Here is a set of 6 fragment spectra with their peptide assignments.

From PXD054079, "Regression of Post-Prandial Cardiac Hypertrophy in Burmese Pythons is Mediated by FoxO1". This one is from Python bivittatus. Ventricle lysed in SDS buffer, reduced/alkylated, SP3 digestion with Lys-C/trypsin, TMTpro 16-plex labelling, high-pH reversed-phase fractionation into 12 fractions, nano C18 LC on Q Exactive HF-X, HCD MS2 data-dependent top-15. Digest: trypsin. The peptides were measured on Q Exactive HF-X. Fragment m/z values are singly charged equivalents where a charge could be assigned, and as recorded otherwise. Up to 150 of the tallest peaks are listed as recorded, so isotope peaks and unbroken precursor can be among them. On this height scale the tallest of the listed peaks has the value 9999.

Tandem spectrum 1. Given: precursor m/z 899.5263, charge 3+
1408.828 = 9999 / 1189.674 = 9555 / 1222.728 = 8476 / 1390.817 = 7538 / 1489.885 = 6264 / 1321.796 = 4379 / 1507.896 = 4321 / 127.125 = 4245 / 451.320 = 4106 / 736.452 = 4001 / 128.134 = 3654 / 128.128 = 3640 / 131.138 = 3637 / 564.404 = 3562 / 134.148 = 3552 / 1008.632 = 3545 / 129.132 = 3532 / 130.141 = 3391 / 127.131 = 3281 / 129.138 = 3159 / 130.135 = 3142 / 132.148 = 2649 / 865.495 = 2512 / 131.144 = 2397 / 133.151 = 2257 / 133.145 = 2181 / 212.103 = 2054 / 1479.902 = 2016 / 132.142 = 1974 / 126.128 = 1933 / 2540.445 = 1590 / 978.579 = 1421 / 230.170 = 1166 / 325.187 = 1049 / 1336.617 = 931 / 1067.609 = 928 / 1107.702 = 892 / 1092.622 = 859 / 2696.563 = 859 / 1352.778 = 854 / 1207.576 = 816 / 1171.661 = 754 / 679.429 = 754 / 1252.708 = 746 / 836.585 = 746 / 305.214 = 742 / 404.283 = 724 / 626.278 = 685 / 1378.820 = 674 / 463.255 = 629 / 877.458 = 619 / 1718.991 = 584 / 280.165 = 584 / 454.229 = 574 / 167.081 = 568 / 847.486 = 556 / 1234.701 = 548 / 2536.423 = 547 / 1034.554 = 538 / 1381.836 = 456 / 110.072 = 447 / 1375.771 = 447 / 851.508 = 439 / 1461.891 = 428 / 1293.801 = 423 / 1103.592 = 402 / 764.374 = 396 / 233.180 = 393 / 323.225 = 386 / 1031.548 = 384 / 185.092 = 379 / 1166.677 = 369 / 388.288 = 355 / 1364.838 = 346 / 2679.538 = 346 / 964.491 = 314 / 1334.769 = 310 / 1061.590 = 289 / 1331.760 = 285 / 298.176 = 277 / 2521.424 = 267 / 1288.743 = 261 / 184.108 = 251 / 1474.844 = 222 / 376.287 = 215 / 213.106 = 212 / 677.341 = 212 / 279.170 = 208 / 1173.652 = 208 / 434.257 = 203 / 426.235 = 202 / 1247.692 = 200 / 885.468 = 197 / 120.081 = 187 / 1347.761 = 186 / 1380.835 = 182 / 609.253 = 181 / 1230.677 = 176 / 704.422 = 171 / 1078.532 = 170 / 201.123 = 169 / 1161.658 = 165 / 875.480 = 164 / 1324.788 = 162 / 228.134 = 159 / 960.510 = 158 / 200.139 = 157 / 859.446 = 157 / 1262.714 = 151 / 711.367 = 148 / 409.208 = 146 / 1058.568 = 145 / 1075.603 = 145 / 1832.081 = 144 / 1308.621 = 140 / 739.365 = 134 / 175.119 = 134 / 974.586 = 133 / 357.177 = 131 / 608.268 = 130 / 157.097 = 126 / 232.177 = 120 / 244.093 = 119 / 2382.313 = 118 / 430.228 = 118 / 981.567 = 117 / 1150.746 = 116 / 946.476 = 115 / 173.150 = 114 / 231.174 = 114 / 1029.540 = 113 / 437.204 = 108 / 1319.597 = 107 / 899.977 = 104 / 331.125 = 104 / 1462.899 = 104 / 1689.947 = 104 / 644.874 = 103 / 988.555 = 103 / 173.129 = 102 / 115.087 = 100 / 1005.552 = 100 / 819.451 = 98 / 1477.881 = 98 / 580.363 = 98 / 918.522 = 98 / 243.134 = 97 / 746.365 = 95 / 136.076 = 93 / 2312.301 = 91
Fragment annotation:
451.320,y1+ +K[+304.2071]
564.404,y2+ +L
679.429,y3+ +D
736.452,y4+ +G
865.495,y5+ +E
978.579,y6+ +L
1092.622,y7+ +N
1189.674,y8+ +P
1288.743,y9+ +V
644.874,y9++
1375.771,y10+ +S
1474.844,y11+ +V
404.283,b1+ +[+304.2071]-V
836.585,b2+ +K[+304.2071]
1008.632,b4+ +GD
1107.702,b5+ +V
1222.728,b6+ +D
1321.796,b7+ +V
1408.828,b8+ +S
1507.896,b9+ +V
1718.991,b11+ +PN
1832.081,b12+ +L
847.486,y5-H2O+
1075.603,y7-NH3+
1171.661,y8-H2O+
1390.817,b8-H2O+
1489.885,b9-H2O+
1058.568,b15-NH3++
376.287,a1+
1293.801,a7+
1380.835,a8+
1479.902,a9+
2696.563,p+
184.108,int. PN-CO
200.139,int. NL-CO
212.103,int. PN
228.134,int. NL
243.134,int. LE
325.187,int. PNL
357.177,int. NLE
454.229,int. PNLE
626.278,int. PNLEGD
704.422,int. K[+304.2071]GDV
305.214,cleaved tag
126.128,reporter ion
127.125,reporter ion
127.131,reporter ion
128.128,reporter ion
128.134,reporter ion
129.132,reporter ion
129.138,reporter ion
130.135,reporter ion
130.141,reporter ion
131.138,reporter ion
131.144,reporter ion
132.142,reporter ion
132.148,reporter ion
133.145,reporter ion
133.151,reporter ion
134.148,reporter ion
213.106,int. PN M+1
Interpretation: [+304.2071]-VK[+304.2071]GDVDVSVPNLEGDLK[+304.2071] - 0.99

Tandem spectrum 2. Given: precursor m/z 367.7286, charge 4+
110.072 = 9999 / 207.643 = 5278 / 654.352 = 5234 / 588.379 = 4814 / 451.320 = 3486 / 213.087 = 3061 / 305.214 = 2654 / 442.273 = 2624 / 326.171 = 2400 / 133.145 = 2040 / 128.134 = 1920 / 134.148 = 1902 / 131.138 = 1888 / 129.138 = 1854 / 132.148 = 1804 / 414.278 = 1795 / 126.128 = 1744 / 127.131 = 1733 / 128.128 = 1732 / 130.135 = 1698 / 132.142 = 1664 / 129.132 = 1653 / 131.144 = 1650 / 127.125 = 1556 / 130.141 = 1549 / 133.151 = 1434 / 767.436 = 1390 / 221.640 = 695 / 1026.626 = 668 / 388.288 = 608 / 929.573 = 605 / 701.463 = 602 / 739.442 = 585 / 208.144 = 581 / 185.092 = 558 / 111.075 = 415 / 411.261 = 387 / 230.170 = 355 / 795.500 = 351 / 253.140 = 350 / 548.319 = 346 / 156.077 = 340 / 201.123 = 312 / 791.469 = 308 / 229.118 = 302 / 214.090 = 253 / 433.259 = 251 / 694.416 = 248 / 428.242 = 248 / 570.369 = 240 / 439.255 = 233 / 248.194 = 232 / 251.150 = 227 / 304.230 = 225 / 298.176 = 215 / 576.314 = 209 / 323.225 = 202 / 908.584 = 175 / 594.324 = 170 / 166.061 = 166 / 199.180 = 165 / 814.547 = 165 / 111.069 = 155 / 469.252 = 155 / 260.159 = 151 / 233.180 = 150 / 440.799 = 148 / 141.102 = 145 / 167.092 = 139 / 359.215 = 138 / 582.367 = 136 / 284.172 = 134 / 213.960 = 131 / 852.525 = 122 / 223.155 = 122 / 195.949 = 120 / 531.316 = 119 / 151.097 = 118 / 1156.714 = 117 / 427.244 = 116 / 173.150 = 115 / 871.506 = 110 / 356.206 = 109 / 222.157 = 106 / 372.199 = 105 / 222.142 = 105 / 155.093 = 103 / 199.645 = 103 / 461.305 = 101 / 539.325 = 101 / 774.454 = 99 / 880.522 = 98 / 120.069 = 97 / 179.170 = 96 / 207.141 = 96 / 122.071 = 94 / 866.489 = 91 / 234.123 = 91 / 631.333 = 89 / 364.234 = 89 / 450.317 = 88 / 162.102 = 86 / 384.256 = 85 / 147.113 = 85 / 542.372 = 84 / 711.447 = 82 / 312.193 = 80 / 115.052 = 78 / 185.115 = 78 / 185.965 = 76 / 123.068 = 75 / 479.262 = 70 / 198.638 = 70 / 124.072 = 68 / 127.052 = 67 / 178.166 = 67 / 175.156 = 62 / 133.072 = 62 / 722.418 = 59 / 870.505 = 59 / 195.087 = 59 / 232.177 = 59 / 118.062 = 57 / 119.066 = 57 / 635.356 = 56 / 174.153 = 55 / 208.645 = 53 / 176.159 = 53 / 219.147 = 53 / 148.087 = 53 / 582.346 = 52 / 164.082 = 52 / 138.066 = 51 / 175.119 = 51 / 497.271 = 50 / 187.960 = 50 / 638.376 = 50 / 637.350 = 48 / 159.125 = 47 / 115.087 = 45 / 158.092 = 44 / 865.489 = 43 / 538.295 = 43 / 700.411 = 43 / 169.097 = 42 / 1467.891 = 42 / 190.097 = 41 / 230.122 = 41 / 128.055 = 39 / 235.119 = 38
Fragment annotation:
451.320,y1+ +K[+304.2071]
588.379,y2+ +H
701.463,y3+ +I
814.547,y4+ +L
929.573,y5+ +D
1026.626,y6+ +P
442.273,b1+ +[+304.2071]-H
221.640,b1++
539.325,b2+ +P
654.352,b3+ +D
767.436,b4+ +L
880.522,b5+ +I
570.369,y2-H2O+
414.278,a1+
739.442,a4+
852.525,a5+
1467.891,p+
185.092,int. PD-CO
201.123,int. DL-CO
213.087,int. PD
223.155,int. IH-CO
229.118,int. DL
251.150,int. IH
326.171,int. PDL
364.234,int. LIH
439.255,int. PDLI
479.262,int. DLIH
576.314,int. PDLIH
110.072,imm H
305.214,cleaved tag
126.128,reporter ion
127.125,reporter ion
127.131,reporter ion
128.128,reporter ion
128.134,reporter ion
129.132,reporter ion
129.138,reporter ion
130.135,reporter ion
130.141,reporter ion
131.138,reporter ion
131.144,reporter ion
132.142,reporter ion
132.148,reporter ion
133.145,reporter ion
133.151,reporter ion
134.148,reporter ion
111.075,imm H M+1
214.090,int. PD M+1
222.142,b1++ M+1
230.122,int. DL M+1
Interpretation: [+304.2071]-HPDLIHK[+304.2071] - 0.99

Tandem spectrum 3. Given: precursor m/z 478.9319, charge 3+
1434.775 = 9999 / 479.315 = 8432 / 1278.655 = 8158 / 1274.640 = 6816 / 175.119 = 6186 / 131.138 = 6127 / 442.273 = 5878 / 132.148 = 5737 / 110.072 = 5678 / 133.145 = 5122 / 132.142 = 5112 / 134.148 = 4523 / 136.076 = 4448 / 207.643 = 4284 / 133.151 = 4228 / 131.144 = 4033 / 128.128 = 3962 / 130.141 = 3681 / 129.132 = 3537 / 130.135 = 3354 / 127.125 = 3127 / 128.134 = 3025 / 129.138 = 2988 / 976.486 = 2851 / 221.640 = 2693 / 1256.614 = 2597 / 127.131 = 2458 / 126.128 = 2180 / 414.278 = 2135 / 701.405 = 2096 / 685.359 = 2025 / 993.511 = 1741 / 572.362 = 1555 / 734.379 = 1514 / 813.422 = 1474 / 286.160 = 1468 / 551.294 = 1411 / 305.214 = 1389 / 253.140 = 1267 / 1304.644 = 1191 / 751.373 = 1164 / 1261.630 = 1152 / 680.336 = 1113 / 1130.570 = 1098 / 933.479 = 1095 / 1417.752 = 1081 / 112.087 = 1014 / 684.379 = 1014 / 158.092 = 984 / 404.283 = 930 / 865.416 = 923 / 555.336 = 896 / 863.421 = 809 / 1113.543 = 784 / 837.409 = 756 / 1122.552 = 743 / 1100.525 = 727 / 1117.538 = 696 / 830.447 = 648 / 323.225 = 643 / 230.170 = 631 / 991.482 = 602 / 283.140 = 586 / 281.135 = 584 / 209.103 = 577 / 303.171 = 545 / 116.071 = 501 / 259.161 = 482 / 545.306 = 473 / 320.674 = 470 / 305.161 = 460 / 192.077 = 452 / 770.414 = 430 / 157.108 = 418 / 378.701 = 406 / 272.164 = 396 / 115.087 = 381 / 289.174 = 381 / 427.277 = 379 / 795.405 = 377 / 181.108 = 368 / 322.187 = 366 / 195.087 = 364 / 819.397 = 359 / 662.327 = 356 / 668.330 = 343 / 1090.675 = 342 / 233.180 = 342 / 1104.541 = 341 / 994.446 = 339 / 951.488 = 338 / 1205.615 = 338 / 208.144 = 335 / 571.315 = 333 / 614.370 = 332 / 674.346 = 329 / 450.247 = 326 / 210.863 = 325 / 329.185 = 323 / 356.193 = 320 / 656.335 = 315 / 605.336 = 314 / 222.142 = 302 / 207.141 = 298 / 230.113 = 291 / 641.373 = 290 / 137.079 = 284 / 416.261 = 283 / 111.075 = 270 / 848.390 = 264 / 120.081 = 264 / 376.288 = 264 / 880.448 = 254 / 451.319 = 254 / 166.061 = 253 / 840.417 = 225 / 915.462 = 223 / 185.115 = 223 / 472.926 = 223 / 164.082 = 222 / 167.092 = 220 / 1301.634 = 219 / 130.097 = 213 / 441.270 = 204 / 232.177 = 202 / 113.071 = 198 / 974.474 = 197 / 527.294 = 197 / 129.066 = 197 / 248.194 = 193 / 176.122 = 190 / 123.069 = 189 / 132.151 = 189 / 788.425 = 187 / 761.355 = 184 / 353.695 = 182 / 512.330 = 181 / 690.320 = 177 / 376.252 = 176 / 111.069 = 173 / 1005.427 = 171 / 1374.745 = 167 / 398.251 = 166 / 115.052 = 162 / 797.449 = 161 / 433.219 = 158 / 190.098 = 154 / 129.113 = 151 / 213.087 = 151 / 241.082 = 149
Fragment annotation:
175.119,y1+ +R
572.362,y4+ +QLR
701.405,y5+ +E
830.447,y6+ +E
993.511,y7+ +Y
442.273,b1+ +[+304.2071]-H
221.640,b1++
605.336,b2+ +Y
303.171,b2++
734.379,b3+ +E
863.421,b4+ +E
991.482,b5+ +Q
157.108,y1-H2O+
158.092,y1-NH3+
427.277,y3-NH3+
555.336,y4-NH3+
684.379,y5-NH3+
813.422,y6-NH3+
976.486,y7-NH3+
414.278,a1+
472.926,p-H2O+++
1434.775,p+
398.251,int. QLR
527.294,int. EQLR
110.072,imm H
112.087,imm R-NH3
129.113,imm R
136.076,imm Y
305.214,cleaved tag
126.128,reporter ion
127.125,reporter ion
127.131,reporter ion
128.128,reporter ion
128.134,reporter ion
129.132,reporter ion
129.138,reporter ion
130.135,reporter ion
130.141,reporter ion
131.138,reporter ion
131.144,reporter ion
132.142,reporter ion
132.148,reporter ion
132.151,reporter ion
133.145,reporter ion
133.151,reporter ion
134.148,reporter ion
111.075,imm H M+1
137.079,imm Y M+1
176.122,y1+ M+1
222.142,b1++ M+1
Interpretation: [+304.2071]-HYEEQLRR - 0.99

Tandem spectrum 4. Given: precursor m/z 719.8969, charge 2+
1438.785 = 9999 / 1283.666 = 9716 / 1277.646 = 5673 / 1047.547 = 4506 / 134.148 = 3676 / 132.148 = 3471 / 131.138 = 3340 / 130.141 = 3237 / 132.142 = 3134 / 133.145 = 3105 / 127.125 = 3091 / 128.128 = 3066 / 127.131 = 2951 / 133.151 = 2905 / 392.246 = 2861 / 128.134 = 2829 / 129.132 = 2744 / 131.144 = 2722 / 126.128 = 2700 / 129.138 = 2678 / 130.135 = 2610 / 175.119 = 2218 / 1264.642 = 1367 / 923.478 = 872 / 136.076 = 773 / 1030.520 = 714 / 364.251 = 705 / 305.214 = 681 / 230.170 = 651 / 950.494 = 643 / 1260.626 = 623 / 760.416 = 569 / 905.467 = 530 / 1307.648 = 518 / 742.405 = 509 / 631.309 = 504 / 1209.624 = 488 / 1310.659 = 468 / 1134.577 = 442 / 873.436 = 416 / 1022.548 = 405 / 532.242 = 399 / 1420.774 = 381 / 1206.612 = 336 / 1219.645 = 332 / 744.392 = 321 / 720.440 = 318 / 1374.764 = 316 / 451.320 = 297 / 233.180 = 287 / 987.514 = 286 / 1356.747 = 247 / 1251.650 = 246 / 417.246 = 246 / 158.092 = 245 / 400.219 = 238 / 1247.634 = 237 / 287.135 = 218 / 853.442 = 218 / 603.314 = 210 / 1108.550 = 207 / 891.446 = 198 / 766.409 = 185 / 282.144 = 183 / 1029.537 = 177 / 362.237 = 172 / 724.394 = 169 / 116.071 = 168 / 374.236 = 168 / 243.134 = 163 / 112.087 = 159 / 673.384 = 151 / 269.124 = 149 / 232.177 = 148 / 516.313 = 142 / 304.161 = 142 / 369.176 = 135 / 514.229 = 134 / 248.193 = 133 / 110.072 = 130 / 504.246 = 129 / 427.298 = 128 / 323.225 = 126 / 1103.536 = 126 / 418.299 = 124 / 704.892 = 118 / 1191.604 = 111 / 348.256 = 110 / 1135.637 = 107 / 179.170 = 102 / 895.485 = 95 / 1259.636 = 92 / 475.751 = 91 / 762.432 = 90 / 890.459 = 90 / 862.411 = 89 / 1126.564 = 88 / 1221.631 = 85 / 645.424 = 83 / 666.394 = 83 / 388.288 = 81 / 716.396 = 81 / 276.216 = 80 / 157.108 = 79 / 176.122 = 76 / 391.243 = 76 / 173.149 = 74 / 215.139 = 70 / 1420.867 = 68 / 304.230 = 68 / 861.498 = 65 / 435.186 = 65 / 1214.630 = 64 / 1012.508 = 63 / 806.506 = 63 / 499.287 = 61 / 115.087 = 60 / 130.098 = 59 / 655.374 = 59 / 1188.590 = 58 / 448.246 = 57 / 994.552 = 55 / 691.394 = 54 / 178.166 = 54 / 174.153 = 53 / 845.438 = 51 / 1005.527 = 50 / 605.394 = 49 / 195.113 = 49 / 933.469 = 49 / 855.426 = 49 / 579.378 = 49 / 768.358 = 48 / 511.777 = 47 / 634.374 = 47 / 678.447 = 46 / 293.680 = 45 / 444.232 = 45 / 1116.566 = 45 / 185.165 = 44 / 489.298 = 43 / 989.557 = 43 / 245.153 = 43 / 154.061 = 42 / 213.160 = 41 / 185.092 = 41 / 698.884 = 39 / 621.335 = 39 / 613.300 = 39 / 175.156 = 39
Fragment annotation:
175.119,y1+ +R
304.161,y2+ +E
417.246,y3+ +L
516.313,y4+ +V
766.409,y6+ +SY
853.442,y7+ +S
950.494,y8+ +P
475.751,y8++
1047.547,y9+ +P
392.246,b1+ +[+304.2071]-S
489.298,b2+ +P
673.384,b4+ +PS
760.416,b5+ +S
923.478,b6+ +Y
1022.548,b7+ +V
1135.637,b8+ +L
157.108,y1-H2O+
158.092,y1-NH3+
287.135,y2-NH3+
400.219,y3-NH3+
499.287,y4-NH3+
933.469,y8-NH3+
1029.537,y9-H2O+
1030.520,y9-NH3+
655.374,b4-H2O+
742.405,b5-H2O+
905.467,b6-H2O+
364.251,a1+
895.485,a6+
994.552,a7+
1438.785,p+
282.144,int. PPS
369.176,int. PPSS
435.186,int. PSSY
532.242,int. PPSSY
631.309,int. PPSSYV
112.087,imm R-NH3
136.076,imm Y
305.214,cleaved tag
126.128,reporter ion
127.125,reporter ion
127.131,reporter ion
128.128,reporter ion
128.134,reporter ion
129.132,reporter ion
129.138,reporter ion
130.135,reporter ion
130.141,reporter ion
131.138,reporter ion
131.144,reporter ion
132.142,reporter ion
132.148,reporter ion
133.145,reporter ion
133.151,reporter ion
134.148,reporter ion
176.122,y1+ M+1
Interpretation: [+304.2071]-SPPSSYVLER - 0.99

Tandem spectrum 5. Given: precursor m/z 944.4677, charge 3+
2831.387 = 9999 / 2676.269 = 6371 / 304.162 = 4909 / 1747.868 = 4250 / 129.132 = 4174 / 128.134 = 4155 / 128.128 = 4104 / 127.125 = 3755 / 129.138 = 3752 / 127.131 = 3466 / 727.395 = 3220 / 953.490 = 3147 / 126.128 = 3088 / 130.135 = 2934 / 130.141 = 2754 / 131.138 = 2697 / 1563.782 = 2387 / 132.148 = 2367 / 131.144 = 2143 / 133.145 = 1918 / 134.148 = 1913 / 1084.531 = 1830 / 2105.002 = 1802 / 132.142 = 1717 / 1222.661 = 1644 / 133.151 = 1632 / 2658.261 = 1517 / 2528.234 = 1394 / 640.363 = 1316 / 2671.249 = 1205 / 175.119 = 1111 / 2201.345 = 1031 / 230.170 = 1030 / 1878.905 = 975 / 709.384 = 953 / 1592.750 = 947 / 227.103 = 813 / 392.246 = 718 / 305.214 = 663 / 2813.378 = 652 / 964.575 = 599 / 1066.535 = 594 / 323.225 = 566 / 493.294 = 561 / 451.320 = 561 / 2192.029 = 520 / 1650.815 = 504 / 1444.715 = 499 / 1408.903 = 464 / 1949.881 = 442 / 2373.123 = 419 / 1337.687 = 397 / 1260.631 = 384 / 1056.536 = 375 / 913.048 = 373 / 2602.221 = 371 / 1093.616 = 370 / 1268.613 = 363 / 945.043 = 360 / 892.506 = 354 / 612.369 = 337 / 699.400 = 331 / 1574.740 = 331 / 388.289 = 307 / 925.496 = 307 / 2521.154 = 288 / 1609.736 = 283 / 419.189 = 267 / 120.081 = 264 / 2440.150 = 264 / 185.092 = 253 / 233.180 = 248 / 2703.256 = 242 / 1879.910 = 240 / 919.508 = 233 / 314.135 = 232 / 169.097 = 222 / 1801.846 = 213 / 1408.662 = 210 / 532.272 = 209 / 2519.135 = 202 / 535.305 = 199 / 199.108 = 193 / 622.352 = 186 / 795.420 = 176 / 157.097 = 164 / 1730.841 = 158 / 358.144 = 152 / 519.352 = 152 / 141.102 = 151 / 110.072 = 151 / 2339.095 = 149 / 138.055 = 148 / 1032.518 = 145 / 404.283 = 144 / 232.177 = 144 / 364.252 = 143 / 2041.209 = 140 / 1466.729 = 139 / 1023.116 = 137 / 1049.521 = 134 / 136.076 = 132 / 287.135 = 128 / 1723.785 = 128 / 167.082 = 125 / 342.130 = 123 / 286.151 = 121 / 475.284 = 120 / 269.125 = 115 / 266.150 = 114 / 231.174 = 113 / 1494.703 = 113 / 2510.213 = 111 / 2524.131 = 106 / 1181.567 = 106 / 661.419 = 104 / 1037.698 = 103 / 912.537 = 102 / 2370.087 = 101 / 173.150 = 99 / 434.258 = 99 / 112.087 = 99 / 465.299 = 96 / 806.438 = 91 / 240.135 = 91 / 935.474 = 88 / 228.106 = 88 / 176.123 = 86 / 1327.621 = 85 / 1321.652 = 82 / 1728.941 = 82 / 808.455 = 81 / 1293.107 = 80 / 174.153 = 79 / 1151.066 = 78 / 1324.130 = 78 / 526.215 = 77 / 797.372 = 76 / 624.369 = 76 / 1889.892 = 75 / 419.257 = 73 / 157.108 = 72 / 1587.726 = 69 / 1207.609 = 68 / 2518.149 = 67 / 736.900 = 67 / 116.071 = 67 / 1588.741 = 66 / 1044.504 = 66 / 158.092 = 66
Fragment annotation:
175.119,y1+ +R
304.162,y2+ +E
419.189,y3+ +D
532.272,y4+ +L
964.575,y5+ +K[+304.2071]
1093.616,y6+ +E
1222.661,y7+ +E
1337.687,y8+ +D
1466.729,y9+ +E
1563.782,y10+ +P
1650.815,y11+ +S
1747.868,y12+ +P
1878.905,y13+ +M
2105.002,y15+ +PE
2192.029,y16+ +S
2339.095,y17+ +F
2440.150,y18+ +T
392.246,b1+ +[+304.2071]-S
493.294,b2+ +T
640.363,b3+ +F
727.395,b4+ +S
953.490,b6+ +PE
1084.531,b7+ +M
1268.613,b9+ +PS
1494.703,b11+ +PE
1609.736,b12+ +D
2528.234,b17+
157.108,y1-H2O+
158.092,y1-NH3+
286.151,y2-H2O+
287.135,y2-NH3+
1730.841,y12-NH3+
475.284,b2-H2O+
622.352,b3-H2O+
709.384,b4-H2O+
806.438,b5-H2O+
935.474,b6-H2O+
2510.213,b17-H2O+
364.252,a1+
465.299,a2+
612.369,a3+
699.400,a4+
925.496,a6+
1056.536,a7+
2831.387,p+
157.097,int. SP-CO
167.082,int. SP-H2O
185.092,int. SP
199.108,int. PE-CO
227.103,int. PE
314.135,int. SPE
342.130,int. PED
358.144,int. PEM
526.215,int. PSPED
661.419,int. K[+304.2071]LD
1032.518,int. PEDEEK[+304.2071]
112.087,imm R-NH3
120.081,imm F
305.214,cleaved tag
126.128,reporter ion
127.125,reporter ion
127.131,reporter ion
128.128,reporter ion
128.134,reporter ion
129.132,reporter ion
129.138,reporter ion
130.135,reporter ion
130.141,reporter ion
131.138,reporter ion
131.144,reporter ion
132.142,reporter ion
132.148,reporter ion
133.145,reporter ion
133.151,reporter ion
134.148,reporter ion
176.123,y1+ M+1
228.106,int. PE M+1
1879.910,y13+ M+1
Interpretation: [+304.2071]-STFSPEMPSPEDEEK[+304.2071]LDER - 0.99

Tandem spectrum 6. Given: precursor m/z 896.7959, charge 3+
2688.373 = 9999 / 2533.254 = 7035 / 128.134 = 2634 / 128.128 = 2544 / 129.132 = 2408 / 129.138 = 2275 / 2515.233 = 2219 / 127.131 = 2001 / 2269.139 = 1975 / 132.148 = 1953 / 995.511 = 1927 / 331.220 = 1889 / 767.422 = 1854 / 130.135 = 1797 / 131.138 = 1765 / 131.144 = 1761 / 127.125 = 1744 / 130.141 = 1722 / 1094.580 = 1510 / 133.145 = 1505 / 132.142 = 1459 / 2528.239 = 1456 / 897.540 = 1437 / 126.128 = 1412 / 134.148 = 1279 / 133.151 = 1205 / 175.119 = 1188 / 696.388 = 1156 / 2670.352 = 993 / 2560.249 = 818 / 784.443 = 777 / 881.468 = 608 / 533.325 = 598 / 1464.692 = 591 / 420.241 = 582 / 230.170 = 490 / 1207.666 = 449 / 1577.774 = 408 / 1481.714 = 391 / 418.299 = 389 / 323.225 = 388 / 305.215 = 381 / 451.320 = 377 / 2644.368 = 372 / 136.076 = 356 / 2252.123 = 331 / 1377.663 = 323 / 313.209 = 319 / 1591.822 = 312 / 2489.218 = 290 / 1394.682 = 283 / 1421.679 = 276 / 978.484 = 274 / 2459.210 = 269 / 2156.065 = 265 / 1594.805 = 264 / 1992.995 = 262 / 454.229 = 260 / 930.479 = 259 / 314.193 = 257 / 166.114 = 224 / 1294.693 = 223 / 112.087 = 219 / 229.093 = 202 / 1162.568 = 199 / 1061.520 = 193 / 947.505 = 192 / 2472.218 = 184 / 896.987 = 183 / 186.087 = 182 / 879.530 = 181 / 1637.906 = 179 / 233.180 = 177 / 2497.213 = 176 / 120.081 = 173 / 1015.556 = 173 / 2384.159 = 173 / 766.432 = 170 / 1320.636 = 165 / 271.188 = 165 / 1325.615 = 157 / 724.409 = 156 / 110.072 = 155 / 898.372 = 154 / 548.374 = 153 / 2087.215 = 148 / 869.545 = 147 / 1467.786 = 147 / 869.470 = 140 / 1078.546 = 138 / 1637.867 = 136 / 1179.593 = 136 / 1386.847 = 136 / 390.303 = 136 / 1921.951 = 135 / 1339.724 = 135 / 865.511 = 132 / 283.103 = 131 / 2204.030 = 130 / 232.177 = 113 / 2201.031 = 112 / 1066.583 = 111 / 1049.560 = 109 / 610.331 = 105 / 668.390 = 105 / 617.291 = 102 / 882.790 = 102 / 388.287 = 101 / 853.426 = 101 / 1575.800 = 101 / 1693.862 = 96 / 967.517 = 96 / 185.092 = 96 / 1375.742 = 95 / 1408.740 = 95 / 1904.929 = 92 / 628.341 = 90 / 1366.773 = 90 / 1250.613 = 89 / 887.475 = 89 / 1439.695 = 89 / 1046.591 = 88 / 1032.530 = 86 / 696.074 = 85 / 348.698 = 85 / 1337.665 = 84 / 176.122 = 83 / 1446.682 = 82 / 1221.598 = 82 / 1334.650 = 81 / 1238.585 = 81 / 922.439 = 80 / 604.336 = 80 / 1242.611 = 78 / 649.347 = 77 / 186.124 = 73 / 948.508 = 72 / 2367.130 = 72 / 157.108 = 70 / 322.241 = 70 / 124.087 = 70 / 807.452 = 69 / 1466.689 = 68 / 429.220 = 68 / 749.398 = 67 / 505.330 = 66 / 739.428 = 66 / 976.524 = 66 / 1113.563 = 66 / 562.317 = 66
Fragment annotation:
451.320,y1+ +K[+304.2071]
696.388,y4+ +GMG
348.698,y4++
767.422,y5+ +A
1094.580,y8+ +VEV
1467.786,y11+ +PEM[+15.9949]
749.398,b4+
1221.598,b8+
1594.805,b11+ +PEM[+15.9949]
1693.862,b12+ +V
1921.951,b14+ +EV
1992.995,b15+ +A
2688.373,p+
110.072,imm H
120.081,imm F
305.215,cleaved tag
126.128,reporter ion
127.125,reporter ion
127.131,reporter ion
128.128,reporter ion
128.134,reporter ion
129.132,reporter ion
129.138,reporter ion
130.135,reporter ion
130.141,reporter ion
131.138,reporter ion
131.144,reporter ion
132.142,reporter ion
132.148,reporter ion
133.145,reporter ion
133.151,reporter ion
134.148,reporter ion
Interpretation: [+304.2071]-M[+15.9949]LPSSHFTPEM[+15.9949]VEVAGMGK[+304.2071] - 0.90